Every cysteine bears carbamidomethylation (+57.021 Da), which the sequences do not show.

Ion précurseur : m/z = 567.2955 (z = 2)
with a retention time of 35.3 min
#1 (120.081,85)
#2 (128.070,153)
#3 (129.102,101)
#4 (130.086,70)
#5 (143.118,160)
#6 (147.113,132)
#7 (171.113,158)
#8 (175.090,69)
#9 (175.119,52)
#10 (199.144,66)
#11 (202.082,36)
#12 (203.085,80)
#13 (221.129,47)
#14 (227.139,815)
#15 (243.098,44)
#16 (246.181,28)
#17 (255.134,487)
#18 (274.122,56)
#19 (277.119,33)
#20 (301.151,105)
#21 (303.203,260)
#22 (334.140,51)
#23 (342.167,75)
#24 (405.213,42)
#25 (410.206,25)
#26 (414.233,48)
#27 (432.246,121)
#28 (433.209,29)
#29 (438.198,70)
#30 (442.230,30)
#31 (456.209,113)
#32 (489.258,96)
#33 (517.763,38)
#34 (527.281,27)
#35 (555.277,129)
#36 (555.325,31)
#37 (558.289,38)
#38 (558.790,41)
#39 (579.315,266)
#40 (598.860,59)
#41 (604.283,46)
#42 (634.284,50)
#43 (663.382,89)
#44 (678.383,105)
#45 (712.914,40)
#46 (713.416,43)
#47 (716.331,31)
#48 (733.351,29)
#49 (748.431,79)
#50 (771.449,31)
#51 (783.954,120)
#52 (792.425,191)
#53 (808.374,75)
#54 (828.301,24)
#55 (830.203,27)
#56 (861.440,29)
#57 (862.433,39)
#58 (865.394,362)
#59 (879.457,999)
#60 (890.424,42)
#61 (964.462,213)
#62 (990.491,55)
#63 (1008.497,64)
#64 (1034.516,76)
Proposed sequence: [+26.0157]-VESNVFEGVK
Posterior probability: 0.85
Other candidates: n/a
Mass error: +0.0 ppm; Matched intensity: 64%; Bonds covered: 9 of 9; Protein: Candidate pectin or pectate lyase Polysaccharide lyase family 1 (Fjoh_2566, A5FGT3); Position in protein: 292-301; Neutral mass: 1132.576 Da; Residues the ladder does not order: none
Annotated peaks:
879.46  y8
227.14  a2
255.13  b2
579.32  y5
303.20  y3
792.43  y7
147.11  y1
555.28  b5
432.25  y4
456.21  b4
301.15  int(SNV)
678.38  y6
129.10  y1-18
120.08  imm F
342.17  b3
130.09  y1-17
438.20  b4-18
1008.50  y9
990.49  y9-18
334.14  int(FEG)
414.23  y4-18
558.79  parent-18^2+ M+1
862.43  y8-17
558.29  parent-18^2+
202.08  int(SN)
277.12  int(FE)
433.21  int(VFEG)
861.44  y8-18
246.18  y2
527.28  a5

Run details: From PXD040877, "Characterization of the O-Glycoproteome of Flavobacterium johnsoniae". This sample is of Flavobacterium johnsoniae UW101 origin. Experimental condition: strain: UW101; extract: SDS-PAGE gel bands, trypsin digest. Enzymatic digestion was performed using trypsin. Spectra from Orbitrap Fusion Lumos.